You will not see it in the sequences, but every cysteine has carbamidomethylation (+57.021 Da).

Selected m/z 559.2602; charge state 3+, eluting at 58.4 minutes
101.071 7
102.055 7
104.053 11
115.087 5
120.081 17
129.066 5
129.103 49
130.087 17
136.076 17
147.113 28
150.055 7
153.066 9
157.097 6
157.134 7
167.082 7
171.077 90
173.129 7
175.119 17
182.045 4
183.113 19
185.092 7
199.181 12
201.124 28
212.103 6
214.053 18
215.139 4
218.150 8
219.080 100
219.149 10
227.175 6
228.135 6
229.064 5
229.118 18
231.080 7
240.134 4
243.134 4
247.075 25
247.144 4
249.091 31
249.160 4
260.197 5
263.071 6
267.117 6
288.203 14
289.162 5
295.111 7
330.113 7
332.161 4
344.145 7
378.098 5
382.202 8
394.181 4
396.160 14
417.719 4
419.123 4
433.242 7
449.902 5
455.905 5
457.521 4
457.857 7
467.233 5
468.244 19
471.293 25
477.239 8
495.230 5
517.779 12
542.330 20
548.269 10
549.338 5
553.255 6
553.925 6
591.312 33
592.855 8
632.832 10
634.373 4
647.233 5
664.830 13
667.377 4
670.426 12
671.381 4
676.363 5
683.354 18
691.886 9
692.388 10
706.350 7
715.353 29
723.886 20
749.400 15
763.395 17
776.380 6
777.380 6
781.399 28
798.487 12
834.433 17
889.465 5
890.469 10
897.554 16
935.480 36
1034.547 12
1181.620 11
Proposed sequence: DMTM(ox)FVTASKDNTAK, probability 0.99
PTMs: oxidation on M4 | Theoretical neutral mass: 1674.7593 Da | Precursor error: -0.3 ppm | Share of listed intensity explained: 47% | Protein: Eukaryotic translation initiation factor 3 subunit I (EIF3I, Q13347) | Position in protein: 199-213 | Taxon: Homo sapiens | Measured neutral mass: 1674.759 Da | Residues the ladder does not order: D1-M2, N12-T13
Fragment matches: 104.05 -> immonium M | 120.08 -> immonium F | 129.10 -> y1-H2O | 130.09 -> y1-NH3 | 147.11 -> y1 | 201.12 -> y2-NH3 | 218.15 -> y2 | 219.08 -> a2 | 229.06 -> b2-H2O | 247.08 -> b2 | 330.11 -> b3-H2O | 382.20 -> y7^2+ | 394.18 -> int M(ox)FV | 396.16 -> int TM(ox)F | 417.72 -> y8^2+ | 433.24 -> y4 | 468.24 -> y9^2+ | 477.24 -> y13^3+ | 495.23 -> int TM(ox)FV | 517.78 -> y10^2+ | 548.27 -> y5 | 553.26 -> p-H2O^3+ | 591.31 -> y11^2+ | 632.83 -> y12-CH4SO^2+ | 664.83 -> y12^2+ | 676.36 -> y6 | 683.35 -> y13-CH4SO^2+ | 706.35 -> y13-H2O^2+ | 715.35 -> y13^2+ | 763.40 -> y7 | 834.43 -> y8 | 935.48 -> y9 | 1034.55 -> y10 | 1181.62 -> y11

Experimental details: Sample from Homo sapiens. Peptides were generated by digestion with trypsin. The fragmentation method was HCD.